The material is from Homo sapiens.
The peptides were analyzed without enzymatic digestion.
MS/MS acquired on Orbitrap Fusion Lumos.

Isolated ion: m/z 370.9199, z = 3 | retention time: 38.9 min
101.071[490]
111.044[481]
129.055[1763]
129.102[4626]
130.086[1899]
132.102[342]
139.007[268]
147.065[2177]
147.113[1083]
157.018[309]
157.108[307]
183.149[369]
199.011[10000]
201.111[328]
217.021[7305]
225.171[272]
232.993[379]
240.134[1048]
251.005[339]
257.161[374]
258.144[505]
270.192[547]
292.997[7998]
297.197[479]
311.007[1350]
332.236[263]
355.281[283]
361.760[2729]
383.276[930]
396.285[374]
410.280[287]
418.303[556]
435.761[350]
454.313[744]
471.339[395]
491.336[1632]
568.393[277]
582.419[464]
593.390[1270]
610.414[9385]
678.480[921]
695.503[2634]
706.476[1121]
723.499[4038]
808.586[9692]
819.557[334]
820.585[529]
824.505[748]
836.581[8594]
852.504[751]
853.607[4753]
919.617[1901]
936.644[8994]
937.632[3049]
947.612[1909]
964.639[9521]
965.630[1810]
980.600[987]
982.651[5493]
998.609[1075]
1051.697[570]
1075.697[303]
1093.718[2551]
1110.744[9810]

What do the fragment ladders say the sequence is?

The precursor m/z of 370.9199 at charge 3+ translates to a neutral mass of 1109.738 Da.

Here is the b series, read from the N-terminus and starting from a proton (1.007):
b2 270.192: +269.185 = a gap, perhaps L/I + R
b3 383.276: +113.084 = L/I
b4 454.313: +71.037 = A
b5 610.414: +156.101 = R
b6 723.499: +113.085 = L/I
b7 836.581: +113.082 = L/I
b8 964.639: +128.058 = Q
End of the b ladder to MH+ - H2O: 128.10 = K

What the steps support is <269.185>LARLLQK; they leave the rest open. L is written for L/I.

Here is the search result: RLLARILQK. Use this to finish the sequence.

Gap 269.185 -> RL (269.185)
The whole peptide comes to 1109.740 Da, against 1109.738 measured.

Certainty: confident
Interpreted peaks:
m/z 101.071: imm(Q)
m/z 129.102: y1-18
m/z 130.086: y1-17
m/z 147.113: y1
m/z 257.161: y2-18
m/z 258.144: y2-17
m/z 270.192: b2
m/z 297.197: b5-17^2+
m/z 355.281: a3
m/z 383.276: b3
m/z 410.280: b7-17^2+
m/z 454.313: b4
m/z 582.419: a5
m/z 593.390: b5-17
m/z 610.414: b5
m/z 695.503: a6
m/z 706.476: b6-17
m/z 723.499: b6
m/z 808.586: a7
m/z 819.557: b7-17
m/z 836.581: b7
m/z 936.644: a8
m/z 947.612: b8-17
m/z 964.639: b8
m/z 1110.744: prec